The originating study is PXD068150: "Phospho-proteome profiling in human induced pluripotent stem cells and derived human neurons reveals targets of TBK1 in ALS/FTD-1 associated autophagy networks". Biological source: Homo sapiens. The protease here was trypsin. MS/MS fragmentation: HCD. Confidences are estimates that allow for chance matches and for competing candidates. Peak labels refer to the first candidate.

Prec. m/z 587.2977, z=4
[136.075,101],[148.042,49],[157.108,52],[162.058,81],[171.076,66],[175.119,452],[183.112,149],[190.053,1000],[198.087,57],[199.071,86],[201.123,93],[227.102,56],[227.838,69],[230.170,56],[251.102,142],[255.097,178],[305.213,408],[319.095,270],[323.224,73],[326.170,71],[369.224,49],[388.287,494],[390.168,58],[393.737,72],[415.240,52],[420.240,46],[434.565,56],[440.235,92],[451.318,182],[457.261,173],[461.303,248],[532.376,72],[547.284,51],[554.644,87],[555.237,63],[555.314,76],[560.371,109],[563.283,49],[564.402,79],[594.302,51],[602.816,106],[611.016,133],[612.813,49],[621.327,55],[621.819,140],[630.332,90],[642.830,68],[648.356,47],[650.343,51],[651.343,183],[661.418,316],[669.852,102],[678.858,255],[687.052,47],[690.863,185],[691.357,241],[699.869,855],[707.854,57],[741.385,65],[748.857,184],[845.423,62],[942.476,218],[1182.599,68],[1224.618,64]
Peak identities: 175.12: y1 +R, 555.24: y4 +S[Phospho]GR, 748.86: y13++, 190.05: b1 +[Acetyl]-M[Oxidation], 319.10: b2 +E, 157.11: y1-H2O, 457.26: y4-H3PO4, 602.82: y11-H3PO4++, 651.34: y12-H3PO4++, 699.87: y13-H3PO4++, 255.10: b2-CH4SO, 162.06: a1, 390.17: a3, 661.42: internal EVK[TMTpro], 305.21: whole tag
Assignment: [Acetyl]-M[Oxidation]EVK[TMTpro]PPPGRPQPDS[Phospho]GRR
Certainty: fairly high, 90%
Could also be: none found
PTMs: acetylation on the N-terminus, oxidation on M1, a TMTpro tag on K4 and phosphorylation on S14
Formula: C90[13C]7H162N29[15N]2O32PS
Monoisotopic mass: 2345.1636 Da
Bond coverage: 5 of 16
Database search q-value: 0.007
Protein match: Heterogeneous nuclear ribonucleoprotein A3 (HNRNPA3, P51991)
Position in protein: 1-17
Precursor neutral mass: 2345.162 Da
Stretches of unproven order: V3-K4, P5-D13, S14-R16